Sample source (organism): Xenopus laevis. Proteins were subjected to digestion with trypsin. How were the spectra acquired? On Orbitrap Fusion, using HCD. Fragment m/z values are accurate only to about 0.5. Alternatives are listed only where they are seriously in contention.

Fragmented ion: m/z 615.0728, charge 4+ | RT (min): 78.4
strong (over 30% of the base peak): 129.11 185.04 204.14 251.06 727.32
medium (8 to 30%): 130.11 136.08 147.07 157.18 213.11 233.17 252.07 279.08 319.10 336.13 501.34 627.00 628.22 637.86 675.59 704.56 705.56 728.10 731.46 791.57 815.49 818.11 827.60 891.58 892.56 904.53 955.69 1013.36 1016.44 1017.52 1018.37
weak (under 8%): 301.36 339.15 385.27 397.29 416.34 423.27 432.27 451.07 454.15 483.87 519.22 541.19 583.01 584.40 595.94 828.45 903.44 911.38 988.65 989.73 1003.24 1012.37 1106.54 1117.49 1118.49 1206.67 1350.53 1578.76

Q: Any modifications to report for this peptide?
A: No, there is none to report.

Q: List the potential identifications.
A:
1) DYGVLKEEDGVAYRGLFIIDGK 0.99

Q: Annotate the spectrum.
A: 129.11: y1-H2O; 136.08: immonium Y; 147.07: y1; 204.14: y2; 251.06: a2; 279.08: b2; 319.10: y3; 336.13: b3; 339.15: b6^2; 432.27: y4; 627.00: y11^2; 727.32: y20^3; 818.11: y15-H2O^2 or b15-H2O^2; 891.58: y16^2; 955.69: y17^2; 1003.24: y18-H2O^2; 1013.36: b18^2; 1106.54: b10; 1118.49: b20-H2O^2; 1578.76: b14-NH3

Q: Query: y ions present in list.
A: y1, y2, y3, y4, y11, y16, y17 and y20.

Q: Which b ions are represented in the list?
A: b2, b3, b6, b10 and b18.

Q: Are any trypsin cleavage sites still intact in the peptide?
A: The missed-cleavage count is 2, with no cut after K6 and R14.